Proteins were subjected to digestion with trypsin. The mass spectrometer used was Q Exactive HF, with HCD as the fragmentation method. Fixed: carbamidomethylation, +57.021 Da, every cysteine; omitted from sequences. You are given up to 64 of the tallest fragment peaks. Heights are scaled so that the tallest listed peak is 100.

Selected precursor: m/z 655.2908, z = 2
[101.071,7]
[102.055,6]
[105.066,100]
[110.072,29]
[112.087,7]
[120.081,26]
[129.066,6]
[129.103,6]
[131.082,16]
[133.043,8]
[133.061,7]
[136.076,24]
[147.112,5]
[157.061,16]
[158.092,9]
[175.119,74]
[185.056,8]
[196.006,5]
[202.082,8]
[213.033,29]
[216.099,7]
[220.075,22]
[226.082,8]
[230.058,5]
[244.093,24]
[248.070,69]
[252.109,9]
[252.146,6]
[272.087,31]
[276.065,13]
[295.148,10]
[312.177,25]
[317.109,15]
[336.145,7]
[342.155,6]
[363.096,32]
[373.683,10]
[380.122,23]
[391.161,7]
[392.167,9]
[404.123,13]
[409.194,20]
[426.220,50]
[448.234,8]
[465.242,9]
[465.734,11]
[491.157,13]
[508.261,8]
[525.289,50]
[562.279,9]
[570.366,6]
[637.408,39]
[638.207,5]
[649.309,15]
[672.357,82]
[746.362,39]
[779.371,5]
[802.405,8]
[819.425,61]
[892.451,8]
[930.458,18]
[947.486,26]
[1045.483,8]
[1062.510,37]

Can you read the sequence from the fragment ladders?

A precursor at m/z 655.2908 with charge 2+ means a neutral mass of 1308.567 Da.

Beginning at water plus a proton (19.018), read the y ions from the C-terminus:
y1 175.119: +156.101 = R
y2 312.177: +137.058 = H
y3 426.220: +114.043 = N
y4 525.289: +99.069 = V
y5 672.357: +147.068 = F
y6 819.425: +147.068 = F
y7 947.486: +128.061 = Q
y8 1062.510: +115.024 = D
Subtracting the last y ion from MH+: 247.06 = possibly C(+57.02) + S

The b ladder begins at 1.007 (a proton) and is read from the N-terminus:
b2 248.070: +247.063 = possibly C(+57.02) + S
b3 363.096: +115.026 = D
b4 491.157: +128.061 = Q

Sequence with mass gaps: <247.063>DQFFVNHR.

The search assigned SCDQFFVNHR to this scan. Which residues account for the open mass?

247.063 = SC(+57.02) (calculated 247.063)
Whole peptide: calculated 1308.567 Da, measured 1308.567.

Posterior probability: 99%
Annotated peaks:
175.119	y1 +R
312.177	y2 +H
426.220	y3 +N
525.289	y4 +V
672.357	y5 +F
819.425	y6 +F
947.486	y7 +Q
1062.510	y8 +D
248.070	b2 +SC
363.096	b3 +D
491.157	b4 +Q
158.092	y1-NH3
295.148	y2-NH3
409.194	y3-NH3
508.261	y4-NH3
802.405	y6-NH3
930.458	y7-NH3
465.734	y7-NH3^2
1045.483	y8-NH3
230.058	b2-H2O
220.075	a2
216.099	DQ-CO internal
244.093	DQ internal
252.109	NH internal
276.065	CD internal
391.161	DQF internal
404.123	CDQ internal
101.071	imm(Q)
110.072	imm(H)
112.087	imm(R-NH3)
120.081	imm(F)
133.043	imm(C(cam))